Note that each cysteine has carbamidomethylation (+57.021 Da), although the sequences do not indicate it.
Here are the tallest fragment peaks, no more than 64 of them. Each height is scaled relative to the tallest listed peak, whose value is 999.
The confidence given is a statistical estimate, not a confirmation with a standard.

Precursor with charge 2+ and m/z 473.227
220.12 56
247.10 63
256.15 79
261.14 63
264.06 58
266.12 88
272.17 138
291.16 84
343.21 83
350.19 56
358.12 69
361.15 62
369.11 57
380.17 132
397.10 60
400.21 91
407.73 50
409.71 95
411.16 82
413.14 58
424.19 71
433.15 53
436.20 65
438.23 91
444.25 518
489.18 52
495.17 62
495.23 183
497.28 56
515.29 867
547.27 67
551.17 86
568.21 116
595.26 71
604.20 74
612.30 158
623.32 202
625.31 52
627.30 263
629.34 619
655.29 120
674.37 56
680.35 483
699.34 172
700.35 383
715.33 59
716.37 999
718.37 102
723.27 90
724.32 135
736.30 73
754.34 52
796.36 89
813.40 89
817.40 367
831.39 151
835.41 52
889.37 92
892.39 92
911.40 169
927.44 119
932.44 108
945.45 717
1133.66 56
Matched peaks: 266.12 (b3), 291.16 (y3), 380.17 (b5), 436.20 (y10-NH3^2), 438.23 (y4), 623.32 (y7), 627.30 (a8), 655.29 (b8), 680.35 (y8), 724.32 (b9-H2O), 817.40 (y9)
Best hit: GAHGGGAFSGK
Estimated probability: 0.99
Other contenders: none
Modified residues: none
Monoisotopic mass: 944.4464 Da
Intensity explained: 20%
Cleavages seen: 6 of 10
Source protein: S-adenosylmethionine synthase (metK, A5FJU1)
Residues: 266-276
Taxon: Flavobacterium johnsoniae
Likely co-fragmented peptide: NNSNATAPR/2 at m/z 472.73, with 272.17 (y2), 343.21 (y3), 444.25 (y4), 515.29 (y5), 629.34 (y6), 716.37 (y7)

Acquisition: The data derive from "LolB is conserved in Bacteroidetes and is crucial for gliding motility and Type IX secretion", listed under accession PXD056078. Source species: Flavobacterium johnsoniae. The digestion used trypsin. MS instrument: timsTOF Pro.